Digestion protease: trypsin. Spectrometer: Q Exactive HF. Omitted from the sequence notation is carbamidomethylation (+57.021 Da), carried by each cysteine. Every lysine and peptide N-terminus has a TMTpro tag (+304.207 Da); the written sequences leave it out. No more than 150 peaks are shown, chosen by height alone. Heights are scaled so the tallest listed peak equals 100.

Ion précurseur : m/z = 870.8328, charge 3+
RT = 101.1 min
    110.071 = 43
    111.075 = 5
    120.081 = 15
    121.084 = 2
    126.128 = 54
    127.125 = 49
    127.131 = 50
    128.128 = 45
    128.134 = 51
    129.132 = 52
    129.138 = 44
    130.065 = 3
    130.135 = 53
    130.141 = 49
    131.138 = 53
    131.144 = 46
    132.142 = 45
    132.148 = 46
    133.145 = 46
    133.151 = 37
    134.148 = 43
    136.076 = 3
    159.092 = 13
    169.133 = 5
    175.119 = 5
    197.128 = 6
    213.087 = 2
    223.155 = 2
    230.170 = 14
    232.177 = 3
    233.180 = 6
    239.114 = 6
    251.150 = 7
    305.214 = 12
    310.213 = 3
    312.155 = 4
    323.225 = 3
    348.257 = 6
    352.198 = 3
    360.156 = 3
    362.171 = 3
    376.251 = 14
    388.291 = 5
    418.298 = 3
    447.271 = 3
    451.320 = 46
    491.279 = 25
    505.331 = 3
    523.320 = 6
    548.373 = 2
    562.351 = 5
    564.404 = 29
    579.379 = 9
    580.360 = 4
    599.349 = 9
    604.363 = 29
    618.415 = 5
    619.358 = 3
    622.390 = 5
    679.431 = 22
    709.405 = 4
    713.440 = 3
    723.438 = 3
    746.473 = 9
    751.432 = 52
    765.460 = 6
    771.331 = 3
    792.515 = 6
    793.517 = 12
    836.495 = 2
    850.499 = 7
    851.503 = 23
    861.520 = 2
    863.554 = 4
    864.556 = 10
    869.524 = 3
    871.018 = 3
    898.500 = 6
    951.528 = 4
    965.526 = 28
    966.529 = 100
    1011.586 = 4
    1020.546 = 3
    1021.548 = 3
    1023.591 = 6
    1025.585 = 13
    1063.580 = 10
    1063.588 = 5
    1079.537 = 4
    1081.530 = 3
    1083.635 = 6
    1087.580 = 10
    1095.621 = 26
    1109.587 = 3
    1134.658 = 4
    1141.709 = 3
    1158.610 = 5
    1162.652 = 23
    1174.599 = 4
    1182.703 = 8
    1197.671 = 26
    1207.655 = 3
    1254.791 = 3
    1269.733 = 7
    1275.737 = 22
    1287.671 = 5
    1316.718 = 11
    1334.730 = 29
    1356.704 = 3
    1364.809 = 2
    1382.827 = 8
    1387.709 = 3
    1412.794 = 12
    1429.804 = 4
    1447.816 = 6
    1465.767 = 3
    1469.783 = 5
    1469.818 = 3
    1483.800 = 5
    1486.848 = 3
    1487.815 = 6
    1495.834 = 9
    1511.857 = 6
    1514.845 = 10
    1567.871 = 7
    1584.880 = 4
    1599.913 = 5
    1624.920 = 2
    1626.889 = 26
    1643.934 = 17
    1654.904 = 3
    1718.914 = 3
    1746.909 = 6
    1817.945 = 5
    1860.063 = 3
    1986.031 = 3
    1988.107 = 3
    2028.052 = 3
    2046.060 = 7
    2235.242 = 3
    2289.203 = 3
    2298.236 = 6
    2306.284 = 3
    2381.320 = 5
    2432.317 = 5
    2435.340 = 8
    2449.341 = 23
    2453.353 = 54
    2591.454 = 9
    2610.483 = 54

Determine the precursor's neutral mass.
2609.477 Da; that is (m/z − 1.00728) times 3.

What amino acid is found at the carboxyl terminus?
It is lysine (K).

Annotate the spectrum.
120.081 -> Imm-F, 121.084 -> Imm-F 13C, 126.128 -> reporter ion, 127.125 -> reporter ion, 127.131 -> reporter ion, 128.128 -> reporter ion, 128.134 -> reporter ion, 129.132 -> reporter ion, 129.138 -> reporter ion, 130.135 -> reporter ion, 130.141 -> reporter ion, 131.138 -> reporter ion, 131.144 -> reporter ion, 132.142 -> reporter ion, 132.148 -> reporter ion, 133.145 -> reporter ion, 133.151 -> reporter ion, 134.148 -> reporter ion, 305.214 -> intact tag, 348.257 -> a1, 376.251 -> b1, 451.320 -> y1, 523.320 -> b2, 562.351 -> y2-H2O, 580.360 -> y2, 622.390 -> b3, 709.405 -> y3, 723.438 -> a4, 751.432 -> b4, 898.500 -> b5, 1011.586 -> b6, 1141.709 -> y4, 1254.791 -> y5, 1356.704 -> b9, 1469.783 -> b10, 1599.913 -> y8, 1860.063 -> y10, 2235.242 -> y13, 2610.483 -> precursor

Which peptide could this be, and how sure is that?
AFVEFLTDEIKEEK, 99%
Probable co-eluting peptide: ADIFVDPVLHTACALDIK (3+), giving 491.279 -> b2, 564.404 -> y2, 604.363 -> b3, 679.431 -> y3, 792.515 -> y4, 850.499 -> b5, 863.554 -> y5, 965.526 -> b6